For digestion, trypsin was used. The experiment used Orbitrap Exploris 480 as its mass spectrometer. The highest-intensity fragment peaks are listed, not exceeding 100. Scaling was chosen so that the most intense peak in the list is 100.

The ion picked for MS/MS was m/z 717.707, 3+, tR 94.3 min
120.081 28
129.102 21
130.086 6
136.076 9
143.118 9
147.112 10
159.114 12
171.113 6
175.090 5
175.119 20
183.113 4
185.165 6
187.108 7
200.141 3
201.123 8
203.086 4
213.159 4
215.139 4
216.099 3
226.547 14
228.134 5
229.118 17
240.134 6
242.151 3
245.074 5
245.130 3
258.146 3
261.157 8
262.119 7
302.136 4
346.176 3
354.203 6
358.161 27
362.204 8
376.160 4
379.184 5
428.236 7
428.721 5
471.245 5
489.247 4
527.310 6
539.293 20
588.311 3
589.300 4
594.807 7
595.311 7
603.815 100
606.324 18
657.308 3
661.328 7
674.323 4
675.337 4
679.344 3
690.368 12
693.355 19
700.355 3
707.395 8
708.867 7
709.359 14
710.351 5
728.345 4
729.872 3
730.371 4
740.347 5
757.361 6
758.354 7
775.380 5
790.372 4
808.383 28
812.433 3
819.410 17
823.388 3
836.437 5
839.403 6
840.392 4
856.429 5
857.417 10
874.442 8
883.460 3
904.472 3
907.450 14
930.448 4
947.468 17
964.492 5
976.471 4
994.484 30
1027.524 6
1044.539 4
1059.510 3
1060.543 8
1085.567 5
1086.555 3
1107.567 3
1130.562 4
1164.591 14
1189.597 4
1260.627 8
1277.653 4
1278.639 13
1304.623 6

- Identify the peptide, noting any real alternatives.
  #1 FNNLNATVLGISVDSPFTNK [high]

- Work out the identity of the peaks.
  - imm. F, 120.08
- y1-H2O, 129.10
- y1-NH3, 130.09
- y1, 147.11
- GIS-H2O internal, 240.13
- GIS internal, 258.15
- y2, 261.16
- b2, 262.12
- SVD internal, 302.14
- PFT internal, 346.18
- y3, 362.20
- b3, 376.16
- b4, 489.25
- y5-H2O, 588.31
- y5-NH3, 589.30
- y5, 606.32
- b6, 674.32
- y6-H2O, 675.34
- y6, 693.36
- b7-H2O, 757.36
- b7-NH3, 758.35
- b7, 775.38
- y7-H2O, 790.37
- y7, 808.38
- b8-H2O, 856.43
- b8-NH3, 857.42
- b8, 874.44
- y8, 907.45
- y9-H2O, 976.47
- y9, 994.48
- b10-NH3, 1027.52
- b10, 1044.54
- y10, 1107.57
- y11, 1164.59

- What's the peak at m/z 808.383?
  Ion y7 is the peak at m/z 808.383: the last 7 residues (DSPFTNK), charge 1+.